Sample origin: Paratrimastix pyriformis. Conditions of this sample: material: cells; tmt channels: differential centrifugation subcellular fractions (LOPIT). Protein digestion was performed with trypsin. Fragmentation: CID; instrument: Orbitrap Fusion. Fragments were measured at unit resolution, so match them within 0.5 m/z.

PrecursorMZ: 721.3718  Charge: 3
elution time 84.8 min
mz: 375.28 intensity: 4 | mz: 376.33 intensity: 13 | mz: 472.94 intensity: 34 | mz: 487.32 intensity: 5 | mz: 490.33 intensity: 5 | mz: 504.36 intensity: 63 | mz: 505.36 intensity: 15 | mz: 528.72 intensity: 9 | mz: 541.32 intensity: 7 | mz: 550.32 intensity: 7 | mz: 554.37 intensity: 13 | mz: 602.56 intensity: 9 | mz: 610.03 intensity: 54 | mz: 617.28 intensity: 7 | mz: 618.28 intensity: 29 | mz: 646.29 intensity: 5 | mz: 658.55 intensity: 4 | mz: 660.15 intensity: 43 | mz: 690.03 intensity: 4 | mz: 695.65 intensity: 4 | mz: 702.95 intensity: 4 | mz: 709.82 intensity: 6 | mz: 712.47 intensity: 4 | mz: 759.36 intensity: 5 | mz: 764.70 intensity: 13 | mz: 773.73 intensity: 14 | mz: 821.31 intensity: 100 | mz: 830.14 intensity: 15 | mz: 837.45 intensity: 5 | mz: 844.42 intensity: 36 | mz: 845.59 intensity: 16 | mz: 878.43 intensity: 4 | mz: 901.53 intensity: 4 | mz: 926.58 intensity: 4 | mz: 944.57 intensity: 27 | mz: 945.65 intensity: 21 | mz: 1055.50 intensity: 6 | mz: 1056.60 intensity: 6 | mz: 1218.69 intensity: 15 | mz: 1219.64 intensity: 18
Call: (+229.16)-SEDPDAPNYPETIQK(+229.16) - 99%
Modifications: a TMT 6/10/11-plex tag on the N-terminus and a TMT 6/10/11-plex tag on K15 | Elemental formula: C89[13C]8H150N20[15N]2O33 | Precursor error: -0.4 ppm | Share of listed intensity explained: 60% | Bonds covered: 7 of 14 | Taxon: Paratrimastix pyriformis | Observed mass: 2161.094 Da
Peak annotations: 504.36 [y2]; 610.03 [b9++]; 660.15 [y9++]; 844.42 [b6]; 472.94 [y6++]; 944.57 [y6]; 845.59 [b6 13C]; 505.36 [y2 13C]; 1218.69 [b9]; 830.14 [b13++]; 773.73 [b12++]; 554.37 [y7++]; 376.33 [y1]; 528.72 [b8++]; 602.56 [y8-H2O++]; 1055.50 [b8]; 487.32 [y2-NH3]; 926.58 [y6-H2O]; 695.65 [y10++]